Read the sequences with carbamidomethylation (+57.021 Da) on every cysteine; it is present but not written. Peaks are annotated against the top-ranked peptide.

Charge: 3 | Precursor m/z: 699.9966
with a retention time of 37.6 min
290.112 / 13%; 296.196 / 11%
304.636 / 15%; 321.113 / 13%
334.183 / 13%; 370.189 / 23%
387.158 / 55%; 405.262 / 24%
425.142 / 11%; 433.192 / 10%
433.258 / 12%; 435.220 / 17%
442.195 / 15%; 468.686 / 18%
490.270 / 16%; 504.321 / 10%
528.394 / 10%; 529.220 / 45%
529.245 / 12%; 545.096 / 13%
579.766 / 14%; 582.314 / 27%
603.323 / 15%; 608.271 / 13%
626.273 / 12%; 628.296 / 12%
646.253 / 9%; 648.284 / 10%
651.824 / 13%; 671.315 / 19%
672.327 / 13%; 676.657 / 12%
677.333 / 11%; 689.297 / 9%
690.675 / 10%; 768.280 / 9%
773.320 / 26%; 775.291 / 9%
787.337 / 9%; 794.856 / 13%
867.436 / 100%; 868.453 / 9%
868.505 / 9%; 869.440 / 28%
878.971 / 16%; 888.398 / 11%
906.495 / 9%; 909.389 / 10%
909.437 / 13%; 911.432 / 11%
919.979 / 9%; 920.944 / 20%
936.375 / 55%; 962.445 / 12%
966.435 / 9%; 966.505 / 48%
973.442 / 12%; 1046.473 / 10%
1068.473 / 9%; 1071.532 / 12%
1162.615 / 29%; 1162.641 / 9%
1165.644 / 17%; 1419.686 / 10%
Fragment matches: y6 = 671.315, y8 +PV = 867.436, y9 +V = 966.505, y11 +PV = 1162.615, b4 = 442.195, b5 +S = 529.220, b6 +P = 626.273, b7 +M[Oxidation] = 773.320, b8 +Y = 936.375, b6-H2O = 608.271, PVV internal = 296.196, VPVH internal = 433.258
Hits:
* TPQDSPM[Oxidation]YPVVPVHLDGT[Dehydrated]F, probability 20%
* TPQDSPM[Oxidation]YPVVPVHLD[Dehydrated]GTF, probability 20%
* something unlisted, probability 60%
These differ only in where the modification sits.
Precursor neutral mass: 2096.968 Da

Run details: The analysed material came from Mus musculus. The sample: material: spleen macrophages; health: beta-thalassemia; genotype: Hbbth3/+ (heterozygous beta1/beta2 globin deletion). Digest: trypsin. The mass spectrometer was timsTOF Pro 2.